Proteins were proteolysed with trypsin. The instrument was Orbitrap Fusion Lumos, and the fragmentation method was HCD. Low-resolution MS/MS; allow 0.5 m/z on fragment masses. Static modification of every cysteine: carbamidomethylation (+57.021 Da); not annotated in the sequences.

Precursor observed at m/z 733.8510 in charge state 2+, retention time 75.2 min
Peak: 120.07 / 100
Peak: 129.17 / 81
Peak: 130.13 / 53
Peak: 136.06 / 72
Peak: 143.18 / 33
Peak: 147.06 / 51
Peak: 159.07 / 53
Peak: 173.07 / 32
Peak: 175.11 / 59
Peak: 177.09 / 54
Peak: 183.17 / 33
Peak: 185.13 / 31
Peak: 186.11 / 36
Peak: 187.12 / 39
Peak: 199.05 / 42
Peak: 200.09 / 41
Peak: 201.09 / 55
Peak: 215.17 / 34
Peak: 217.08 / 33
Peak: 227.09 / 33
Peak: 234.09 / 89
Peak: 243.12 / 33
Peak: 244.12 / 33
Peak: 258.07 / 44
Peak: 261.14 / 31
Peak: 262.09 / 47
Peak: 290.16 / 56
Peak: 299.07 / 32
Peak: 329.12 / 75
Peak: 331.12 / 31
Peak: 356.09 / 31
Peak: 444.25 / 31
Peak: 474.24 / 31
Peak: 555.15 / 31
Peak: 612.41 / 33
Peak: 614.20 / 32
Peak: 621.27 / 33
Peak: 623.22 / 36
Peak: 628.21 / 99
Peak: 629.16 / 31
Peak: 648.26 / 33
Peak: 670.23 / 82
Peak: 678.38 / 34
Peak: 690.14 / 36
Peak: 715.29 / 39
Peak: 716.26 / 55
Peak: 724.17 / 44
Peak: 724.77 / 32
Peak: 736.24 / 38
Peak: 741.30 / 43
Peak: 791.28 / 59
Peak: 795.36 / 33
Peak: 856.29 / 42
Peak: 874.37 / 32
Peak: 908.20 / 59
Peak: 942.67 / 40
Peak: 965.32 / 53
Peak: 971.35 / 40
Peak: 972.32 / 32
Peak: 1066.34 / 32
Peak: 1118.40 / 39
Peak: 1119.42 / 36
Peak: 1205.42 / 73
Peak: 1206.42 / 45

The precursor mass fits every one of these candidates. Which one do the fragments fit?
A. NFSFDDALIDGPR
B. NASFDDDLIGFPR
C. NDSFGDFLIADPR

Selected: A, NFSFDDALIDGPR. Per candidate, the matched b and y ions number 10 for A, 2 for B and 2 for C.

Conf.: firm, 99%
Annotated peaks:
imm. F	120.07
y1	175.11
a2	234.09
b2	262.09
y3	329.12
y4	444.25
y6	670.23
p-H2O(2+)	724.77
y7	741.30
y8	856.29
y9	971.35
y10	1118.40
y11	1205.42
y11 M+1	1206.42